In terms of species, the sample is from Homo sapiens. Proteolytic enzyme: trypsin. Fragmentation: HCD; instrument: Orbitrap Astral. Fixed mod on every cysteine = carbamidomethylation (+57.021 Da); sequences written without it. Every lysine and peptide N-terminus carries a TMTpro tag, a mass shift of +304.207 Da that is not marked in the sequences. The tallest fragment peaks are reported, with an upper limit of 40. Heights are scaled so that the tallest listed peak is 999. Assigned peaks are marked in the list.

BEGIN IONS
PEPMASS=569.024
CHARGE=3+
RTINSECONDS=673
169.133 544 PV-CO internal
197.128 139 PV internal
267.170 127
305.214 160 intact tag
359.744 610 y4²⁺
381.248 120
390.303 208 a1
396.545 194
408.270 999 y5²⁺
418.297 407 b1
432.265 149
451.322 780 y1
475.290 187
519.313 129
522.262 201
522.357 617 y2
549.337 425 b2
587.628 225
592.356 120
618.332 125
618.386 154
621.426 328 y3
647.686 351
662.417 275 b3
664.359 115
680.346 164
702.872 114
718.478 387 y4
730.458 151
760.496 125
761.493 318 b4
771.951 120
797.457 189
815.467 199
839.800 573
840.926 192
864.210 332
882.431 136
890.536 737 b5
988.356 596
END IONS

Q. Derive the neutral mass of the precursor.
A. 1704.050 Da, which is the difference m/z − 1.00728 multiplied by 3.

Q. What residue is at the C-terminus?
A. K (lysine).

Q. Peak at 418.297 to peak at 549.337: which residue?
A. For a gap of 131.040, the match is methionine (M), with residue mass 131.040.

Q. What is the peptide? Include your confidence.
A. IMLVEPPVAK 99%

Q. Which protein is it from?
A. Protein SON (SON, P18583), residues 289 to 298.

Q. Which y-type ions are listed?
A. y1, y2, y3, y4 and y5.

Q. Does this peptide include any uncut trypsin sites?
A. None present.